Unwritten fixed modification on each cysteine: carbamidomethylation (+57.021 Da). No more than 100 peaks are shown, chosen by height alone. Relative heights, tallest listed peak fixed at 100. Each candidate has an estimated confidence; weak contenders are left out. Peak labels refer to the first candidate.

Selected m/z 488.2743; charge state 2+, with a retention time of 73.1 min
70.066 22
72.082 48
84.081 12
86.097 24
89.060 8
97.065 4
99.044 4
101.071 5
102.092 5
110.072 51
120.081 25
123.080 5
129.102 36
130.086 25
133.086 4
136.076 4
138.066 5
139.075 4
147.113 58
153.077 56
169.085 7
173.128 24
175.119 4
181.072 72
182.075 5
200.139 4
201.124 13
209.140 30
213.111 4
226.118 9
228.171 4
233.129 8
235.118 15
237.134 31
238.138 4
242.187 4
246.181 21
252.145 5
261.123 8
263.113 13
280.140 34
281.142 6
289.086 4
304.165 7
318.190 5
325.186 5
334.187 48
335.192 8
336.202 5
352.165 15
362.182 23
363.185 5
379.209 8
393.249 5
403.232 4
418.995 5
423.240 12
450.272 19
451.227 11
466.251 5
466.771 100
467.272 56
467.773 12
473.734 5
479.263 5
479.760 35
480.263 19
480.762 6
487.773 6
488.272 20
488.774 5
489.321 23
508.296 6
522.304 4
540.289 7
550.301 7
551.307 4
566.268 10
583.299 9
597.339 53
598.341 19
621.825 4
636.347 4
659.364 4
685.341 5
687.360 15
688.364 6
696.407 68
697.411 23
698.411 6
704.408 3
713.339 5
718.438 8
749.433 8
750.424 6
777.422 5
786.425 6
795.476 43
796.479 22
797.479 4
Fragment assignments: 147.113 = y1 +K; 246.181 = y2 +V; 393.249 = y3 +F; 450.272 = y4 +G; 597.339 = y5 +F; 696.407 = y6 +V; 795.476 = y7 +V; 181.072 = b1 +(carb)-H; 280.140 = b2 +V; 379.209 = b3 +V; 583.299 = b5 +FG; 129.102 = y1-H2O; 130.086 = y1-NH3; 228.171 = y2-H2O; 153.077 = a1; 252.145 = a2; 479.760 = precursor-NH3²⁺; 488.272 = precursor²⁺; 304.165 = internal VFG; 352.165 = internal FGF; 403.232 = internal VVFG; 72.082 = Imm-V; 84.081 = Imm-K-NH3; 110.072 = Imm-H; 120.081 = Imm-F; 182.075 = b1 iso1; 281.142 = b2 iso1; 480.263 = precursor-NH3²⁺ iso1; 480.762 = precursor-NH3²⁺ iso2; 488.774 = precursor²⁺ iso1; 598.341 = y5 iso1; 697.411 = y6 iso1; 698.411 = y6 iso2; 796.479 = y7 iso1; 797.479 = y7 iso2
Best match: (carb)-HVVFGFVK (confident)
Mods: carbamylation on the N-terminus
Formula: C48H70N12O10
Monoisotopic mass: 974.5338 Da
Precursor error: +0.3 ppm
Backbone bonds with an ion: 7 of 7
Protein: E3 SUMO-protein ligase RanBP2 (RANBP2, P49792)
Position in protein: 3186-3193
Species: Homo sapiens
Stretches of unproven order: none

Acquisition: The biological source of the sample is Homo sapiens. Sample details: strain: U2OS; treatment: hydroxyurea; time: 24 h; extract: His10-SUMO-2 conjugate purification (denaturing). The digestion used trypsin. Frag. method: HCD.